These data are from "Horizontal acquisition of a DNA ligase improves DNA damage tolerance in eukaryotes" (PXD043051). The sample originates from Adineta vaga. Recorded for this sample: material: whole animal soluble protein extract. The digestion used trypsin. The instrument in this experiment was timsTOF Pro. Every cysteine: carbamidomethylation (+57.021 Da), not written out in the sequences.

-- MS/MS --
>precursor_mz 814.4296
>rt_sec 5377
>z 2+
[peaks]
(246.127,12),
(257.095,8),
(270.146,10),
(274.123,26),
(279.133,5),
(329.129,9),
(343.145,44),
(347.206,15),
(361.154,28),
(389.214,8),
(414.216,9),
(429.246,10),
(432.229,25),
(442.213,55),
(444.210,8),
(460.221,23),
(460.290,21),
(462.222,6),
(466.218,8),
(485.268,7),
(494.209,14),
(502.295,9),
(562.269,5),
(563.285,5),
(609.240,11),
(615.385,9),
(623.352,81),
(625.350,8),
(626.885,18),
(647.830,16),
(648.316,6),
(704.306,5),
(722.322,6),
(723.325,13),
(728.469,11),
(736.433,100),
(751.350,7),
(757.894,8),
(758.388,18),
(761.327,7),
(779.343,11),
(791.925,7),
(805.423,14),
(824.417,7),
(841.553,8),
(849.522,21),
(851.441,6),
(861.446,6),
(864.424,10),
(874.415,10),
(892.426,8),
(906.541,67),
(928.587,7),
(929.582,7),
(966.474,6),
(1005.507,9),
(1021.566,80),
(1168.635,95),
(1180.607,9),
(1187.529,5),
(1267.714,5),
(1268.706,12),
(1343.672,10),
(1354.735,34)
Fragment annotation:
a(2) 246.13
b(2) 274.12
b(3)-18 343.15
y(3) 347.21
b(3) 361.15
a(4) 432.23
b(4)-18 442.21
b(4) 460.22
y(4) 460.29
CSVF internal 494.21
y(5) 623.35
y(11)-18^2 625.35
b(6)-18 704.31
b(6) 722.32
y(6) 736.43
a(7) 751.35
y(13)^2 757.89
b(7)-18 761.33
b(7) 779.34
p-18^2 805.42
y(7) 849.52
b(8)-18 874.42
b(8) 892.43
y(8) 906.54
b(9) 1005.51
y(9) 1021.57
y(10) 1168.64
y(11) 1267.71
y(12) 1354.74
Likeliest peptide: LCSVFDGIIYLTAR
ID confidence: very high, 99%
Other possibilities: -
Modified residues: only the fixed ones; Chemical formula: C74H118N18O21S; Monoisotopic mass: 1626.8440 Da; Error: +0.4 ppm; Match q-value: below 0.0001; Measured neutral mass: 1626.845 Da